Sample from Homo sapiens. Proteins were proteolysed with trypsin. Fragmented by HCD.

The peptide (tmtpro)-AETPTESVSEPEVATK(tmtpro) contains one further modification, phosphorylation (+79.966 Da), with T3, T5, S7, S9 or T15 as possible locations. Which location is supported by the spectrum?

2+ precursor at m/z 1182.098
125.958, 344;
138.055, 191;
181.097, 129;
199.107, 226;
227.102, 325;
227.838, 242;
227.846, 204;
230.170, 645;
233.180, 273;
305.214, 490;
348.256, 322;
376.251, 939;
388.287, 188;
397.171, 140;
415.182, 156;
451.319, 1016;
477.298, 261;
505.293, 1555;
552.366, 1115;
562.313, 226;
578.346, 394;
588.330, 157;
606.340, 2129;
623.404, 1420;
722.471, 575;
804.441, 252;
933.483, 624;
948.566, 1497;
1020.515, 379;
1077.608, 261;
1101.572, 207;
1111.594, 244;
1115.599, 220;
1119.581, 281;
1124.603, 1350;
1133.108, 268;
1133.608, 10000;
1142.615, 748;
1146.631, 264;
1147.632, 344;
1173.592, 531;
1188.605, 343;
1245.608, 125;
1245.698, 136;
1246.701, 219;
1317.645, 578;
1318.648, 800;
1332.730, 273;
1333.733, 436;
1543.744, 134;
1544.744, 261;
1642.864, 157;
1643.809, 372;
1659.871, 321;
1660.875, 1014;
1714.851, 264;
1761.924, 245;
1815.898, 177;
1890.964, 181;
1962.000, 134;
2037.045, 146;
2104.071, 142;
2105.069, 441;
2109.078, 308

S9 accounts for b7 at 1020.515 and b8 at 1119.581, which S7 cannot do. On the basis of b6 at 933.483, b7 at 1020.515 and b8 at 1119.581, the site that fits is S9, not T5. The ion evidence from b3 at 606.340, b6 at 933.483 and b7 at 1020.515 matches a modified S9 and not a modification on T3. S9 is the modified position, so the peptide reads (tmtpro)-AETPTESVS(ph)EPEVATK(tmtpro).

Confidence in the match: high, 99%
Marked peaks: 181.097: int(TP-H2O); 199.107: int(TP); 227.102: int(EP); 305.214: whole tag; 348.256: a1; 376.251: b1; 415.182: int(PTES); 451.319: y1; 477.298: a2; 505.293: b2; 552.366: y2; 578.346: a3; 588.330: b3-H2O; 606.340: b3; 623.404: y3; 722.471: y4; 804.441: b5; 933.483: b6; 948.566: y6; 1020.515: b7; 1077.608: y7; 1101.572: b8-H2O; 1119.581: b8; 1133.108: p-H3PO4 2+; 1146.631: y8-H3PO4; 1147.632: y8-H3PO4 isotope; 1188.605: b9-H3PO4; 1245.698: y9-H3PO4; 1317.645: b10-H3PO4; 1318.648: b10-H3PO4 isotope; 1332.730: y10-H3PO4; 1333.733: y10-H3PO4 isotope; 1543.744: b12-H3PO4; 1659.871: y13-H3PO4